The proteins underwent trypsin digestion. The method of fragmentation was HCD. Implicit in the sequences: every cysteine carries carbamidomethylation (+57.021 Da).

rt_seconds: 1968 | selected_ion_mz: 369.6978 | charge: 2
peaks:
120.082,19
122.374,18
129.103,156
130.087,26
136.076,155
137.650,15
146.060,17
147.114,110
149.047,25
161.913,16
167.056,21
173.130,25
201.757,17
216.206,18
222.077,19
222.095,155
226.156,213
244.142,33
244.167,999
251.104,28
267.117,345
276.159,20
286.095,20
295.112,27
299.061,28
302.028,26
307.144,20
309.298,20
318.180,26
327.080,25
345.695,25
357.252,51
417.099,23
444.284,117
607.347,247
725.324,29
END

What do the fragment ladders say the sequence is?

Neutral precursor mass: 737.381 Da, from m/z 369.6978 at charge 2+.

y ladder (C-terminus first), start = water + proton (19.018):
y1 147.114: +128.096 = K
y2 244.167: +97.053 = P
y3 357.252: +113.085 = L/I
y4 444.284: +87.032 = S
y5 607.347: +163.063 = Y
Final y -> MH+: 131.04 = M

The assignment is MYSIPK, and calculation gives its mass as 737.378 Da. Caveat: nothing in these steps tells L from I.

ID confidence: near certain
Explained peaks: [(129.103, "y1-H2O"), (130.087, "y1-NH3"), (136.076, "imm Y"), (147.114, "y1"), (226.156, "y2-H2O"), (244.167, "y2"), (251.104, "internal YS"), (267.117, "a2"), (295.112, "b2"), (357.252, "y3"), (444.284, "y4"), (607.347, "y5")]